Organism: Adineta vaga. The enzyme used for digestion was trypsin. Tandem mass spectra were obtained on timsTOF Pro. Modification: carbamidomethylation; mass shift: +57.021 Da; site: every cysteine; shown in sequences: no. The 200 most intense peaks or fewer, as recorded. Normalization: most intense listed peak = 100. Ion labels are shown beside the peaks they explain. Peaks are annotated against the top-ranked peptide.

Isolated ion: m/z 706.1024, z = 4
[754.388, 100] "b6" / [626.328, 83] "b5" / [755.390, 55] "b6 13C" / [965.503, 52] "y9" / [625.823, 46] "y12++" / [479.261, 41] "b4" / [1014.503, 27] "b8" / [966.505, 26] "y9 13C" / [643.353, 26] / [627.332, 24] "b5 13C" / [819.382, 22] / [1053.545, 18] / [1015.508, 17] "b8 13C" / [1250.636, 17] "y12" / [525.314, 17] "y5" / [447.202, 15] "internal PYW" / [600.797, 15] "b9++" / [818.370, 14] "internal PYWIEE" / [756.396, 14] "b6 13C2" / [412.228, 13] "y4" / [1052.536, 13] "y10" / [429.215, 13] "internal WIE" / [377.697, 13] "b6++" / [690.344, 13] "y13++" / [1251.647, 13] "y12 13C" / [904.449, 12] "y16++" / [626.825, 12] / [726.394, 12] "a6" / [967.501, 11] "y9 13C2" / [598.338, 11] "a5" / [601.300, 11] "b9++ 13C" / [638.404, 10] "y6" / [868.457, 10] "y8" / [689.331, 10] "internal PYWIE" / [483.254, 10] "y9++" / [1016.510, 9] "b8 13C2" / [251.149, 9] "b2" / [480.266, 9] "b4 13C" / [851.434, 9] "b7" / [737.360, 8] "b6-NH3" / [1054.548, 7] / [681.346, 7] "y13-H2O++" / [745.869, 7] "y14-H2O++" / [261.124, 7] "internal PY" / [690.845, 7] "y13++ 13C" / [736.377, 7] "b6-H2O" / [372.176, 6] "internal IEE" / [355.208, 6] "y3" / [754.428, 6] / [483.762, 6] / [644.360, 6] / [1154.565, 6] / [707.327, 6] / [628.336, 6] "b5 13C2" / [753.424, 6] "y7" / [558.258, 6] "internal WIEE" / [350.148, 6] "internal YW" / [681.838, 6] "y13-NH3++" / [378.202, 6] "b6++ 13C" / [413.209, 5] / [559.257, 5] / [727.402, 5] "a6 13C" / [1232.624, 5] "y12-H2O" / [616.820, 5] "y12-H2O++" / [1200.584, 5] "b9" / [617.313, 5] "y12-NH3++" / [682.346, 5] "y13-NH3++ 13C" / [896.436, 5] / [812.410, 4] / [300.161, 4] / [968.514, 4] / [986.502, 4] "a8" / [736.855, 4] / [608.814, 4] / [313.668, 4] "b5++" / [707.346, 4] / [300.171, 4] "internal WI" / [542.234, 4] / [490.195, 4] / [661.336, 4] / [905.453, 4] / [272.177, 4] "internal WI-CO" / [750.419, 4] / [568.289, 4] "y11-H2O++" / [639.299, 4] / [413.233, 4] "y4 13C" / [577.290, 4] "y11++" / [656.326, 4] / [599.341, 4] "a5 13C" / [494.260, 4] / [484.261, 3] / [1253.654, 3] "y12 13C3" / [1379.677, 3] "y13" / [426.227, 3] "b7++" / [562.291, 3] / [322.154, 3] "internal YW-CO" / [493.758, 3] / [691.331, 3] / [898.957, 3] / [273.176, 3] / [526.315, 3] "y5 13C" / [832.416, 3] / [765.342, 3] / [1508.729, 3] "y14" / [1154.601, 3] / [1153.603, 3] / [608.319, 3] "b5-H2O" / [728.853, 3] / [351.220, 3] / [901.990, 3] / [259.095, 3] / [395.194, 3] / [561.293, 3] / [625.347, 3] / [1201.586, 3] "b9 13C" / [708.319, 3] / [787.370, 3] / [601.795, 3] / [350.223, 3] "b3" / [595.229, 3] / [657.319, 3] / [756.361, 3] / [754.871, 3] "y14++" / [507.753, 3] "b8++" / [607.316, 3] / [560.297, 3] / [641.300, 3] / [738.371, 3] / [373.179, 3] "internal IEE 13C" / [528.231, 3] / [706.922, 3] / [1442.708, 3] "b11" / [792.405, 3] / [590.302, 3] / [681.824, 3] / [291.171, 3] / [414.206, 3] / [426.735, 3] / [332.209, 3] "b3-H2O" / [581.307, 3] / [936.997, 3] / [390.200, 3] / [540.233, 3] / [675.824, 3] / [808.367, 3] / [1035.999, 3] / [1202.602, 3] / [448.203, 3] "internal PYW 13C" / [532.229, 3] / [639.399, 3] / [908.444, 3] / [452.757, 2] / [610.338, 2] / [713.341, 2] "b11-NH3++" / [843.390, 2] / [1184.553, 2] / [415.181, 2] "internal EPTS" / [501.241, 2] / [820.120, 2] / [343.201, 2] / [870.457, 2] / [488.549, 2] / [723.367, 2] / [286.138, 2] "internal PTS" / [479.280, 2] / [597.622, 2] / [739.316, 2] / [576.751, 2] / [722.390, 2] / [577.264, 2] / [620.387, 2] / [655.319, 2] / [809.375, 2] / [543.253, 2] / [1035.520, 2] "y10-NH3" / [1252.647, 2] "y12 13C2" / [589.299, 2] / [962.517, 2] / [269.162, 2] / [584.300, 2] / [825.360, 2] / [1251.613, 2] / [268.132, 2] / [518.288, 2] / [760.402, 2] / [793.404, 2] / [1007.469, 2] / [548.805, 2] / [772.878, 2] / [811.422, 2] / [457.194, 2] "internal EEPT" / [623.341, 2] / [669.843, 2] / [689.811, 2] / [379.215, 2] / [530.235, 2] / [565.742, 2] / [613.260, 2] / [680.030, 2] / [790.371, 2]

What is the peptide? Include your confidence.
HLVEFQPYWIEEPTSPDDILGHAK
Match probability: 99%
Also possible: nothing close

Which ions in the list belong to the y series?
y3, y4, y5, y6, y7, y8, y9, y10, y11, y12, y13, y14 and y16.

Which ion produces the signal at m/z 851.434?
The annotation at m/z 851.434 is b7, which stands for the first 7 residues (HLVEFQP), charge 1+.